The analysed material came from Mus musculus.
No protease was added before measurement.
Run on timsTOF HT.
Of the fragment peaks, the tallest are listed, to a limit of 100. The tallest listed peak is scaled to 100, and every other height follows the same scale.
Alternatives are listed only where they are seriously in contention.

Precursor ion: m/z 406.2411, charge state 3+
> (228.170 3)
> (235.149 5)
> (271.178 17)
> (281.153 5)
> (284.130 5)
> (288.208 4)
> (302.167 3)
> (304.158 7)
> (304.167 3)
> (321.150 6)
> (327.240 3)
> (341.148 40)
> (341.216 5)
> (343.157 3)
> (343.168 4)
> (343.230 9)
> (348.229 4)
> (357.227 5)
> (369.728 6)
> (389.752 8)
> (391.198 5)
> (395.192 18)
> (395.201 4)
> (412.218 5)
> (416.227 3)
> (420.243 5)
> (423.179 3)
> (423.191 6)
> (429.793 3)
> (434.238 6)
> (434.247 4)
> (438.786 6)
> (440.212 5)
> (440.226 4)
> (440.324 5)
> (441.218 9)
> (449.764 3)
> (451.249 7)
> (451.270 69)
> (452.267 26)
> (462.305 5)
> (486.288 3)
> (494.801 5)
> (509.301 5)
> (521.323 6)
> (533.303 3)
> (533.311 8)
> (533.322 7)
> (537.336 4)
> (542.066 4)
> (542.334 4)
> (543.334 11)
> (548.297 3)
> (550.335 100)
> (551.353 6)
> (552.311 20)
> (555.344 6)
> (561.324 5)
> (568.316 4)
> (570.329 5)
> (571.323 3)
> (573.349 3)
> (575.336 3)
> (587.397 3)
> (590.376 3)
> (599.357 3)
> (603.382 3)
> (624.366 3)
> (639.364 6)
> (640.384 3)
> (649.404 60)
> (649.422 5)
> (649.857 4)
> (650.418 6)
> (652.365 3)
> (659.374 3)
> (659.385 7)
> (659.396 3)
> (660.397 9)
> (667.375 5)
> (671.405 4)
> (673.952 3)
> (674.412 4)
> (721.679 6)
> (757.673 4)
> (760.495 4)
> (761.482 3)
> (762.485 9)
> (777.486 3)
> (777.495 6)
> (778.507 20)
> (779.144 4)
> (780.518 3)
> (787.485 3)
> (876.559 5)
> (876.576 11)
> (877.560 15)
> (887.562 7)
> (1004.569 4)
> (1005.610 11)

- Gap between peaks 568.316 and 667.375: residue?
  The interval measures 99.059 and matches valine (V), residue mass 99.068.

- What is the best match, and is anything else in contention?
  PNEVKVVYLR [0.99]

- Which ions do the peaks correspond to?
  int. VK at 228.170, y2-NH3 at 271.178, y2 at 288.208, int. VKV at 327.240, b3 at 341.148, a4 at 412.218, b4-NH3 at 423.191, y3-NH3 at 434.238, y7^2+ at 438.786, b4 at 440.212, y3 at 451.270, y8-NH3^2+ at 494.801, y4-NH3 at 533.311, y4 at 550.335, b5 at 568.316, y5 at 649.404, b6 at 667.375, y6 at 777.495, y7 at 876.559, y8 at 1005.610

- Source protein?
  Large ribosomal subunit protein uL11 (Rpl12, P35979), residues 7 to 16.

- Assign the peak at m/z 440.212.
  Ion: b4. m/z: 440.212. Corresponds to the first 4 residues (PNEV), charge 1+.

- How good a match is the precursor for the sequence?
  Calculated m/z 406.2398 implies an error of +3.2 ppm.